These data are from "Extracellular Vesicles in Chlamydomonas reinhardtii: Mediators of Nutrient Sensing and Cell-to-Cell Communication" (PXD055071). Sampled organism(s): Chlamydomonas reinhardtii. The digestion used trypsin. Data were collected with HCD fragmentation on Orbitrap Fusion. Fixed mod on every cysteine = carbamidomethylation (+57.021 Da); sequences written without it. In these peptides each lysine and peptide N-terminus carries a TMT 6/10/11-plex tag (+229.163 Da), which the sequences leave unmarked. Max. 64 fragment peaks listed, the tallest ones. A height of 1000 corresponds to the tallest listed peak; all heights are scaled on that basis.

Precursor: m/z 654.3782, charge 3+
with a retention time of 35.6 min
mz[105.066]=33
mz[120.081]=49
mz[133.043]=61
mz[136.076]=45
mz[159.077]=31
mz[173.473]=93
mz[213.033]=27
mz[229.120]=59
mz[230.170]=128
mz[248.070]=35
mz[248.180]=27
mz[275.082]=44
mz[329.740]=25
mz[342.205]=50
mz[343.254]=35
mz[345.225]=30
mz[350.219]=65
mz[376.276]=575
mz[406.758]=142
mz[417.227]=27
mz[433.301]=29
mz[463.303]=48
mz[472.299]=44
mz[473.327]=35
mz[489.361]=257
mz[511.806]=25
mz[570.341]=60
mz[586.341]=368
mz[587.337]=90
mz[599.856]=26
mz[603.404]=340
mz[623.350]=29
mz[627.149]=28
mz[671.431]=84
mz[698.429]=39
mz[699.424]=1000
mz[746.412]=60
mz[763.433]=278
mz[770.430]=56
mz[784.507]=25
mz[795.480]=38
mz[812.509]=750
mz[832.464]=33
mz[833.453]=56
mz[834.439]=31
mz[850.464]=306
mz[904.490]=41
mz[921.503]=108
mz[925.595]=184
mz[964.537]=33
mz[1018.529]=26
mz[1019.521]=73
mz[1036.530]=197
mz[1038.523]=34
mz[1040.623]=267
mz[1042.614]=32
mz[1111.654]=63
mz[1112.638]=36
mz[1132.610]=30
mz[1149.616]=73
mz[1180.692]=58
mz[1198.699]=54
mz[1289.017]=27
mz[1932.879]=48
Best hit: LENLLLDASCNLK - almost certain
Modifications: only the fixed ones | Molecular formula: C80[13C]8H151N19[15N]2O26S | Monoisotopic mass: 1960.1069 Da | Intensity explained: 79% | Bonds covered: 12 of 12 | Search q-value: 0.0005 | Source protein: Protein kinase domain-containing protein (CHLRE_13g592000v5, A0A2K3D170) | Organism: Chlamydomonas reinhardtii | Neutral mass: 1960.113 Da | Stretches of unproven order: none
Identified fragments: {"376.276": "y1", "489.361": "y2", "603.404": "y3", "763.433": "y4", "850.464": "y5", "921.503": "y6", "1036.530": "y7", "1149.616": "y8", "343.254": "b1", "472.299": "b2", "586.341": "b3", "699.424": "b4", "812.509": "b5", "925.595": "b6", "1040.623": "b7", "1111.654": "b8", "1198.699": "b9", "746.412": "y4-NH3", "832.464": "y5-H2O", "417.227": "y5-NH3(2+)", "1018.529": "y7-H2O", "795.480": "b5-NH3", "1180.692": "b9-H2O", "671.431": "a4", "159.077": "internal-AS", "229.120": "internal-LD", "248.070": "internal-SC", "275.082": "internal-CN", "342.205": "internal-LLD", "133.043": "immonium C(cam)", "230.170": "cleaved tag"}